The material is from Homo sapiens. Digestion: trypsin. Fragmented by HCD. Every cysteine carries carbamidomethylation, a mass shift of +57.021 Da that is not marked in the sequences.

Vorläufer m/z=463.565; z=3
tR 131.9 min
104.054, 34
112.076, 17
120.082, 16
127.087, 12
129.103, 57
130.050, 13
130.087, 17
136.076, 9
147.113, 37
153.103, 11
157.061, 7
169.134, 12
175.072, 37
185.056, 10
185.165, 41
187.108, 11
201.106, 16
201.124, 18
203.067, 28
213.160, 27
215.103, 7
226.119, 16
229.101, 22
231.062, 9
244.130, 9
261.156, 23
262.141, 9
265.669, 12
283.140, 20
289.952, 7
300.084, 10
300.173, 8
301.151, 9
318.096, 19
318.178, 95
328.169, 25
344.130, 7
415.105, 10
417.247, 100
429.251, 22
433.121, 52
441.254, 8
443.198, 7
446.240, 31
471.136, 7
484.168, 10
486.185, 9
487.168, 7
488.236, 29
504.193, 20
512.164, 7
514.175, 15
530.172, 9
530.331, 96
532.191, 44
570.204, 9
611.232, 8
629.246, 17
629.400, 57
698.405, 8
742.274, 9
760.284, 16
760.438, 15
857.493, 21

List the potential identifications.
DSDDVPMVLVGNK
Assignment confidence: firm
Lower-ranked matches: none close

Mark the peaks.
* 104.05 = imm. M
* 129.10 = y1-H2O
* 130.09 = y1-NH3
* 147.11 = y1
* 175.07 = a2
* 185.06 = b2-H2O
* 185.17 = VL-CO internal
* 187.11 = DV-CO internal
* 201.11 = PM-CO internal
* 203.07 = b2
* 213.16 = VL internal
* 215.10 = DV internal
* 229.10 = PM internal
* 231.06 = DD internal
* 244.13 = y2-NH3
* 261.16 = y2
* 265.67 = y5^2
* 300.08 = b3-H2O
* 301.15 = y3-NH3
* 318.10 = b3
* 318.18 = y3
* 328.17 = VPM internal
* 417.25 = y4
* 429.25 = y8^2
* 433.12 = b4
* 441.25 = PMVL internal
* 443.20 = DVPM internal
* 504.19 = a5
* 514.18 = b5-H2O
* 530.33 = y5
* 532.19 = b5
* 611.23 = b6-H2O
* 629.25 = b6
* 629.40 = y6
* 742.27 = b7-H2O
* 760.28 = b7
* 760.44 = y7
* 857.49 = y8

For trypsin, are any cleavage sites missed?
Missed sites: 0.

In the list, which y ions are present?
y1, y2, y3, y4, y5, y6, y7 and y8.

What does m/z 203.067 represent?
The peak at m/z 203.067 is assigned to b2, which represents the first 2 residues (DS), charge 1+.

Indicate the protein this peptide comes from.
GTPase HRas (HRAS, P01112), residues 105 to 117 (shared; other genes: 1).